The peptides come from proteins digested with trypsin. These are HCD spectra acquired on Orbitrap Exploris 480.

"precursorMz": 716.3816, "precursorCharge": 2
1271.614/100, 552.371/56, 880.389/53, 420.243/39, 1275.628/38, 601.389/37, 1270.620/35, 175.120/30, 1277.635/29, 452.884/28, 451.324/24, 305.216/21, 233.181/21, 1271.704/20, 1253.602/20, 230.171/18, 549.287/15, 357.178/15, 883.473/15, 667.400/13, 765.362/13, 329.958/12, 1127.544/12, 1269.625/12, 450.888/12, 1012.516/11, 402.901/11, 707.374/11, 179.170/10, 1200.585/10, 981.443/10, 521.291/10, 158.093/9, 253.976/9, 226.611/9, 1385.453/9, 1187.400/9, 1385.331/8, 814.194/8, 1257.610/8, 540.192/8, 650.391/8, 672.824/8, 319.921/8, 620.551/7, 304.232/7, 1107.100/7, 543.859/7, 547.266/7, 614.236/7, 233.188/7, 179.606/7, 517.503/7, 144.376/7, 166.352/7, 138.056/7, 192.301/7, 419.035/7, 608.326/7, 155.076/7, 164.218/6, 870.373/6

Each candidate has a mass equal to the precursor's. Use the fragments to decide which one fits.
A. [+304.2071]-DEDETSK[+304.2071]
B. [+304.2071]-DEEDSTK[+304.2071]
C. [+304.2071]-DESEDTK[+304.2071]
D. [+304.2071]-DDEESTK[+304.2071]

Result: C, [+304.2071]-DESEDTK[+304.2071].

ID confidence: 95%
Fragment ions:
451.324,y1
552.371,y2
667.400,y3
883.473,y5
1012.516,y6
420.243,b1
549.287,b2
765.362,b4
880.389,b5
981.443,b6
521.291,a2
608.326,a3
707.374,parent-H2O(2+)
305.216,tag ion